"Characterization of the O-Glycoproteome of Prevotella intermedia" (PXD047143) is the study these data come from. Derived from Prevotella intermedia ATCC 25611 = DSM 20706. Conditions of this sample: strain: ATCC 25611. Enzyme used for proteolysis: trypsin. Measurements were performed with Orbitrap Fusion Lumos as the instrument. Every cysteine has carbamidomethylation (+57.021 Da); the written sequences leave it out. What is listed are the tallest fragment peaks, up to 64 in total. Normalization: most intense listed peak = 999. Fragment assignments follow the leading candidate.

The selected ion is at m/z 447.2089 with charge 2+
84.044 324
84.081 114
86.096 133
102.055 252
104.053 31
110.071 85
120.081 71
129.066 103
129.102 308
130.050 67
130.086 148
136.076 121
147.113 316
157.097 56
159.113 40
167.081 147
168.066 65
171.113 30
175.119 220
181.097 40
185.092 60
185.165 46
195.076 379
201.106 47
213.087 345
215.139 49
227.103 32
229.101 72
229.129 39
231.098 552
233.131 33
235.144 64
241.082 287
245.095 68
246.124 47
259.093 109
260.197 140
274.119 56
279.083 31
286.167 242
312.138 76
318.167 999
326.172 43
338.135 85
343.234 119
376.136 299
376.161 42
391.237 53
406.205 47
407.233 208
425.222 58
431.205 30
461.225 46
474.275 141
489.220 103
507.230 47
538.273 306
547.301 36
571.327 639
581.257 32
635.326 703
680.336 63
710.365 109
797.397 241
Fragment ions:
mz,ion
147.11,y1
260.20,y2
407.23,y3
538.27,y4
635.33,y5
318.17,y5(2+)
259.09,b2
129.10,y1-18
130.09,y1-17
343.23,y3-64
474.28,y4-64
571.33,y5-64
286.17,y5-64(2+)
241.08,b2-18
338.14,b3-18
102.06,a1
231.10,a2
201.11,internal PM-28
227.10,internal EP
229.10,internal PM
279.08,internal MM[Oxidation]
376.14,internal PMM[Oxidation]
489.22,internal PMM[Oxidation]L
84.04,immonium E-18
84.08,immonium K-17
86.10,immonium L/I
104.05,immonium M
Peptide candidates:
1. EEPMM[Oxidation]LK (0.60)
2. EEPM[Oxidation]MLK (0.40)